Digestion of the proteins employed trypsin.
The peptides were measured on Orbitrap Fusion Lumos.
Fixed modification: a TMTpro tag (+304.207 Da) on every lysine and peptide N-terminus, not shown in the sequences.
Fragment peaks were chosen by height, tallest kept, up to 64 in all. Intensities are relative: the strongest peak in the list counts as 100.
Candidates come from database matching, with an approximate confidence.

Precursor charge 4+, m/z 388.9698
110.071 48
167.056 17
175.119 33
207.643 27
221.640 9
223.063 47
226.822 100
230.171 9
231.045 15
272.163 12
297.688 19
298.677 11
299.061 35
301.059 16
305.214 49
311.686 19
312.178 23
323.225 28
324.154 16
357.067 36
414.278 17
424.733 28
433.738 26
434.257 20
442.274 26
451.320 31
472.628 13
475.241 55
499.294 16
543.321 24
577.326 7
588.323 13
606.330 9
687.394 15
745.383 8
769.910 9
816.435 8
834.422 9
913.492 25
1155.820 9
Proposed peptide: HTPPEVIYHR [0.99]
PTMs: only the fixed ones
Theoretical neutral mass: 1551.8483 Da
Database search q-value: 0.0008
Stretches of unproven order: none
Peak assignments: 110.071: imm(H), 175.119: y1, 221.640: b1(2+), 272.163: b2(2+), 305.214: whole tag, 311.686: b3-18(2+), 312.178: y2, 324.154: internal PPE, 414.278: a1, 424.733: b5-18(2+), 433.738: b5(2+), 442.274: b1, 475.241: y3, 543.321: b2, 588.323: y4, 687.394: y5, 816.435: y6, 913.492: y7